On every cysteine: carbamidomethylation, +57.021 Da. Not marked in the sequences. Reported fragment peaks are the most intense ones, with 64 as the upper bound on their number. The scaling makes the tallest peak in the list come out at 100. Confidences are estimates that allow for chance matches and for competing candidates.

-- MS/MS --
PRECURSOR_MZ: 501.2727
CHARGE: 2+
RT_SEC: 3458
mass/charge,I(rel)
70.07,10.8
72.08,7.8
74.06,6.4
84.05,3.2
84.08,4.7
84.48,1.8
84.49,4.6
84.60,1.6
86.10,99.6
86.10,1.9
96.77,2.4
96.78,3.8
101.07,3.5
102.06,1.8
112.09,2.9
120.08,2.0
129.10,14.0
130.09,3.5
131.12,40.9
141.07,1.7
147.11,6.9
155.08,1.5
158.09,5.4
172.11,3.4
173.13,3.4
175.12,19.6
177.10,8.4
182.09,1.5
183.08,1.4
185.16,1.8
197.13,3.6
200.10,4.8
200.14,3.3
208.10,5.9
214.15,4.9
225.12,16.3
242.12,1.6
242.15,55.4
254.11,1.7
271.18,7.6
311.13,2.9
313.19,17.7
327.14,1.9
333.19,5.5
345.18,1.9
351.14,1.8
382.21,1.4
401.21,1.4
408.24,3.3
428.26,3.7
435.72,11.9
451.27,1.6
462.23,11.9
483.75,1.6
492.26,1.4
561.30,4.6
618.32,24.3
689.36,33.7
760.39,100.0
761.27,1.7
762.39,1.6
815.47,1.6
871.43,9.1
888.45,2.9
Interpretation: LQAAGVESAR (confidence 0.99)
PTMs: none
Elemental formula: C41H72N14O15
Calculated monoisotopic mass: 1000.5302 Da
Mass error: +0.7 ppm
Cleavages seen: 8 of 9
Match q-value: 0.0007
Precursor neutral mass: 1000.531 Da
Order not fixed by the main ion series: S8-A9
Labelled peaks: y1 at 175.12, y3 at 333.19, y4 at 462.23, y5 at 561.30, y6 at 618.32, y7 at 689.36, y7++ at 345.18, y8 at 760.39, y9 at 888.45, b2 at 242.15, b3 at 313.19, y1-NH3 at 158.09, y9-NH3 at 871.43, y9-H2O++ at 435.72, b2-NH3 at 225.12, a2 at 214.15, int. QA-CO at 172.11, int. QA at 200.10, immonium V at 72.08, immonium E-H2O at 84.05, immonium L/I at 86.10, immonium Q at 101.07, immonium E at 102.06, immonium R-NH3 at 112.09

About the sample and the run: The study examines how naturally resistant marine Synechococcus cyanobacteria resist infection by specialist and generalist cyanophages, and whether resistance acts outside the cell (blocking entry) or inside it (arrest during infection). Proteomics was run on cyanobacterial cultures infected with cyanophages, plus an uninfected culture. Sample details: organism: Synechococcus; treatment: cyanophage infection. Proteolytic enzyme: trypsin. Spectra were acquired by HCD fragmentation; the instrument was Q Exactive.